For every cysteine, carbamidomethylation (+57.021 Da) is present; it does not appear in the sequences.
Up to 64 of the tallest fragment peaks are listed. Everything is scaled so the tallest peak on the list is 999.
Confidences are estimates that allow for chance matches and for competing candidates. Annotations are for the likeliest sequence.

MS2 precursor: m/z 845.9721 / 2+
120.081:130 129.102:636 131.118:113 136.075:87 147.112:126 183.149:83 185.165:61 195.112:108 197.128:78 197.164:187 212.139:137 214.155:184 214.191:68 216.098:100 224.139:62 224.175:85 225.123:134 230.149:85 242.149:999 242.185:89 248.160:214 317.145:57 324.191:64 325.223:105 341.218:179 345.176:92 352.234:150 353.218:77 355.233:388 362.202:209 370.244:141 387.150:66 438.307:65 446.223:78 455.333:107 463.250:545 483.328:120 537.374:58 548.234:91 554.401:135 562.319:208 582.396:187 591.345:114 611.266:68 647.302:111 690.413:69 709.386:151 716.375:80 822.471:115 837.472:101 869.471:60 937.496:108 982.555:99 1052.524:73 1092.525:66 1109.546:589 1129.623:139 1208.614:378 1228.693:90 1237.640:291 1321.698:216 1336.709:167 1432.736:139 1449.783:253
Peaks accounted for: int IQ at 242.149, y1-H2O at 129.102, y10 at 1109.546, y4 at 463.250, int IQL at 355.233, y11 at 1208.614, y12 at 1321.698, y2 at 248.160, y3 at 362.202, y5 at 562.319, b5 at 582.396, int IQ-CO at 214.155, int QLV at 341.218, y6 at 709.386, b3-H2O at 352.234, b3 at 370.244, b10 at 1129.623, y13-NH3 at 1432.736, a5 at 554.401, immonium F at 120.081, y1 at 147.112, b4 at 483.328, y7 at 822.471, y8 at 937.496, a4 at 455.333, int TN at 216.098, b9 at 982.555, y3-NH3 at 345.176, b11 at 1228.693, b2 at 242.185, b2-H2O at 224.175, y2-H2O at 230.149, y13-H2O++ at 716.375, y4-NH3 at 446.223, b3-NH3 at 353.218, y9 at 1052.524, a2 at 214.191, int VGDD at 387.150, y10-NH3 at 1092.525, b8 at 869.471, int TNT at 317.145
Hits:
1) KIQLVGDDLFVTNTK (prob. 99%)
Modified residues: none | Formula: C76H127N19O24 | Calculated mass: 1689.9301 Da | Mass error: -0.3 ppm | Matched intensity: 75% | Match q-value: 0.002 | From protein: Enolase (eno, A0A1H3A0H0) | Location: 308-322 | Protein's organism: Tepidimicrobium xylanilyticum | Termini: one end was not made by the enzyme | Residues whose order the peaks leave open: K1-I2

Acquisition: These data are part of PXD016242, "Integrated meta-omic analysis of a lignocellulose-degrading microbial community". Recorded for this sample: organism: SEM1b microbial consortium (Ruminiclostridium thermocellum, Coprothermobacter proteolyticus, Methanothermobacter thermautotrophicus and others); material: cells from culture; medium: spruce cellulose medium; time: 13 h. Enzyme: trypsin. Mass spectrometer Q Exactive, fragmentation HCD.